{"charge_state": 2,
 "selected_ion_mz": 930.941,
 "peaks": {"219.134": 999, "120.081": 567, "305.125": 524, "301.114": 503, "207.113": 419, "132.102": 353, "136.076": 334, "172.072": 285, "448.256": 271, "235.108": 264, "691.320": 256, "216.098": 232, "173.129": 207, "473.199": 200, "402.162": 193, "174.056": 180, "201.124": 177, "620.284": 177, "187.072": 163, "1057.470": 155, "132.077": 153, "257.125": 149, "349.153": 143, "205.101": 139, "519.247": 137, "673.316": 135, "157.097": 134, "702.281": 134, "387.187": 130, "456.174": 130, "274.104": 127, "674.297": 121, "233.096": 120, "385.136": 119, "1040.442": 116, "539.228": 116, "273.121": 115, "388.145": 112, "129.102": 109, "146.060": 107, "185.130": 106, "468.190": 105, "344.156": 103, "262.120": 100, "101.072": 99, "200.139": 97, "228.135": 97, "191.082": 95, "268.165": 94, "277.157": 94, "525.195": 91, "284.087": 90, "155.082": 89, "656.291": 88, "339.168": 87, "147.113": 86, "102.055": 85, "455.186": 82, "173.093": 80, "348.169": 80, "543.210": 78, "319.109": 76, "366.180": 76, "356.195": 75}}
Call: SFNW[Trp->Kynurenin]YQQVIATNGESL (prob. 45%); SFNW[Trp->Kynurenin]YQQVIATNGESI (prob. 45%)
Neutral mass: 1859.867 Da
Peak assignments for the first candidate:
101.072  imm. Q
102.055  imm. E
120.081  imm. F
132.102  y_1
136.076  imm. Y
155.082  internal AT-H2O
172.072  internal NG
173.093  internal AT
185.130  internal IA
187.072  internal GE
200.139  internal QV-CO
201.124  y_2-H2O
207.113  a_2
216.098  internal TN
219.134  y_2
228.135  internal QV
235.108  b_2
257.125  internal QQ
262.120  internal FN
273.121  internal TNG
274.104  internal GES
301.114  internal NGE
305.125  internal NW[Trp->Kynurenin]
344.156  internal ATNG
349.153  b_3
356.195  internal QQV
387.187  y_4-H2O
388.145  internal NGES
402.162  internal TNGE
468.190  internal NW[Trp->Kynurenin]Y
519.247  y_5
539.228  b_4
620.284  y_6
673.316  y_7-H2O
674.297  y_7-NH3
691.320  y_7
702.281  b_5
1040.442  b_8-NH3
1057.470  b_8

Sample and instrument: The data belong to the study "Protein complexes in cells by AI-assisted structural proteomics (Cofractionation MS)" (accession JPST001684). The sample comes from Bacillus subtilis subsp. subtilis str. 168. Sample details: strain: 168. Enzyme: trypsin. The mass spectrometer used for acquisition was Q Exactive.